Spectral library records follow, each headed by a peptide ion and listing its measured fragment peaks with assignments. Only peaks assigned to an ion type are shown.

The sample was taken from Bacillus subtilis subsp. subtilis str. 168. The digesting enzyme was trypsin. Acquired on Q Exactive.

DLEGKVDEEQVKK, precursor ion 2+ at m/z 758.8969
129.1023 ... 1.000 y(1)-H2O+
147.1134 ... 0.212 y(1)+
201.1249 ... 0.478 a(2)+
229.1181 ... 0.350 b(2)+
275.2075 ... 0.201 y(2)+
875.4457 ... 0.237 y(7)+
974.5113 ... 0.168 y(8)+
1159.6237 ... 0.136 y(10)+
Match confidence: secure, 99%